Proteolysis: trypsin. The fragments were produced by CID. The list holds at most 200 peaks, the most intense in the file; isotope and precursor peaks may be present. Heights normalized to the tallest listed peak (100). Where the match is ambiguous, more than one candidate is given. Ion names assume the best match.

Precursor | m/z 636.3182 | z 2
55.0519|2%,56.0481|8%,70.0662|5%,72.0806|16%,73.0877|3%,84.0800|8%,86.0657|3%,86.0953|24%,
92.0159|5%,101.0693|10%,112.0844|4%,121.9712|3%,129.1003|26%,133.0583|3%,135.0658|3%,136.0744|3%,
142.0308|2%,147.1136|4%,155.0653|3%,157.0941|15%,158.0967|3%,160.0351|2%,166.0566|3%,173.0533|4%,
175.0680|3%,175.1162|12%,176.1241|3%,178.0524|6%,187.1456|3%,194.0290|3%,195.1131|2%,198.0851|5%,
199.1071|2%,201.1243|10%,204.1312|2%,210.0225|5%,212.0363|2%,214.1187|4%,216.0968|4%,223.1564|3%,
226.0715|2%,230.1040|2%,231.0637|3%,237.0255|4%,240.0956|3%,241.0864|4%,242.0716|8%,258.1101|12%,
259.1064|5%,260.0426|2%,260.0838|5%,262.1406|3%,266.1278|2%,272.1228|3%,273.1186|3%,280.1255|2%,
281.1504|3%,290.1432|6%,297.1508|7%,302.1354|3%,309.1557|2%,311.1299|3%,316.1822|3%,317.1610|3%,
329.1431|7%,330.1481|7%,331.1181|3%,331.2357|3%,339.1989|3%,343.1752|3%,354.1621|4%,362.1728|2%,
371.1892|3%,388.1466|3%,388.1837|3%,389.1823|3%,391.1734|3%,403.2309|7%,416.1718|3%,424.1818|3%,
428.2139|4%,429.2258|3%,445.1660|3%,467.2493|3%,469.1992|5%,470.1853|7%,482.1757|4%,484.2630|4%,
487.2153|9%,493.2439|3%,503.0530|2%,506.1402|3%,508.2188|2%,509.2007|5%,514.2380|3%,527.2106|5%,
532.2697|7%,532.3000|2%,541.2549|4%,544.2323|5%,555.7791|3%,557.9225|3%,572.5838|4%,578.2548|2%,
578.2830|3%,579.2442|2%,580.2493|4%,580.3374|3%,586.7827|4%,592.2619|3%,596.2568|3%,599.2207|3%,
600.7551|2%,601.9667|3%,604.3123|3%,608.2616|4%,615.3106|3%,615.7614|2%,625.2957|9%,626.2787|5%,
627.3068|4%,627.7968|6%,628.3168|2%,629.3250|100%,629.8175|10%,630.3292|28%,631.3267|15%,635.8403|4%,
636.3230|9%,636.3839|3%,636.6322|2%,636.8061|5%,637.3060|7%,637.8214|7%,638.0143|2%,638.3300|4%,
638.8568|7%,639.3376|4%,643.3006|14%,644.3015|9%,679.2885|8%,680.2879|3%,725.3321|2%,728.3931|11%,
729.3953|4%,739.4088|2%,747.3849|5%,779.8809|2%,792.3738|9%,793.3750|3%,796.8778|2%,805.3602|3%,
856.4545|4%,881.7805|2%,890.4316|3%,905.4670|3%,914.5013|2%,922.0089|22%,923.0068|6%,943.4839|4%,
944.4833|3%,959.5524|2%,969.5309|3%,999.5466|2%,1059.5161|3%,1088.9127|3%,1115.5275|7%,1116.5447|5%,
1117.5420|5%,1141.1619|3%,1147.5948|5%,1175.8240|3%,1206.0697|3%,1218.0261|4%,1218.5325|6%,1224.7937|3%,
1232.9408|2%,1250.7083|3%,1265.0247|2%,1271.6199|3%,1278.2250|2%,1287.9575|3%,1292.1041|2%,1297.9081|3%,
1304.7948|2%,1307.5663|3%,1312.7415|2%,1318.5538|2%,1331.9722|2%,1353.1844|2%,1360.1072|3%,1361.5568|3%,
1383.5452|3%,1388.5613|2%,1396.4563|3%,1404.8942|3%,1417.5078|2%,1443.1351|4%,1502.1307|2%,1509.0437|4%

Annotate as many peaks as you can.
y(1) at 175.1162 | y(2) at 290.1432 | y(3) at 403.2309 | y(4) at 532.2697 | y(5) at 629.3250 | y(6) at 728.3931 | y(7) at 856.4545 | y(8) at 943.4839 | y(10) at 1115.5275 | b(2) at 157.0941 | b(3) at 214.1187 | b(4) at 329.1431 | b(5) at 416.1718 | b(6) at 544.2323 | b(7) at 643.3006 | y(2)-NH3 at 273.1186 | b(4)-H2O at 311.1299 | b(6)-NH3 at 527.2106 | b(7)-H2O at 625.2957 | b(7)-NH3 at 626.2787 | a(2) at 129.1003 | a(5) at 388.1837 | a(7) at 615.3106 | parent-H2O++ at 627.3068 | parent-NH3++ at 627.7968 | parent at 1271.6199 | int. GD at 173.0533 | int. SQ-H2O at 198.0851 | int. SQ at 216.0968 | int. VGD at 272.1228 | int. GDSQ at 388.1466 | immonium P at 70.0662 | immonium V at 72.0806 | immonium L/I at 86.0953 | immonium Q at 101.0693 | b(2) isotope at 158.0967 | y(5) isotope at 630.3292 | y(5) 2nd isotope at 631.3267 | b(7) isotope at 644.3015 | y(6) isotope at 729.3953 | y(8) isotope at 944.4833

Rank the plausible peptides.
1. GVGDSQVPEIDR (very strong)

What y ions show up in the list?
y1, y2, y3, y4, y5, y6, y7, y8 and y10.

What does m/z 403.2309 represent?
At m/z 403.2309 the ion is y(3), which denotes the last 3 residues (IDR), charge 1+.